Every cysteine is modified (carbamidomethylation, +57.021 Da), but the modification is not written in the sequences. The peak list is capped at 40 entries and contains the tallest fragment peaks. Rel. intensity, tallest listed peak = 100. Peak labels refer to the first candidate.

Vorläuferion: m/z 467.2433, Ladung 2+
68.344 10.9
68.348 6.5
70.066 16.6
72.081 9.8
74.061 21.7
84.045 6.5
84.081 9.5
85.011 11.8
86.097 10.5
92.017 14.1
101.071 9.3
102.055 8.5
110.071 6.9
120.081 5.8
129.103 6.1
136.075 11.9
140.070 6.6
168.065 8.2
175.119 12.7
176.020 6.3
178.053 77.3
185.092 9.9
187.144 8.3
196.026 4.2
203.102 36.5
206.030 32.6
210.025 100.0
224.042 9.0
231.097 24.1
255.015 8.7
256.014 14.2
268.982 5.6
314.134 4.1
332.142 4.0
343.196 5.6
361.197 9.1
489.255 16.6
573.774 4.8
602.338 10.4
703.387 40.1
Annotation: 175.119 y1, 361.197 y2, 489.255 y3, 602.338 y4, 703.387 y5, 231.097 b2, 332.142 b3, 343.196 y5-H2O++, 314.134 b3-H2O, 102.055 a1, 203.102 a2, 74.061 immonium T, 84.045 immonium E-H2O, 86.097 immonium L/I, 101.071 immonium Q
Interpretation: ETTLQWR (98%)
Mods: none
Chemical formula: C41H64N12O13
Monoisotopic mass: 932.4716 Da
Backbone bonds with an ion: 5 of 6
Source protein: Treble clef zinc finger domain-containing protein (LtaPh_0611300, A0A640KE11)
Residues: 353-359
Protein's organism: Leishmania tarentolae

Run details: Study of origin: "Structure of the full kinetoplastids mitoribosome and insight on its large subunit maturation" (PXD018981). The study covers Leishmania tarentolae and Trypanosoma cruzi cruzi. The digestion used trypsin. Spectrometer: Q Exactive.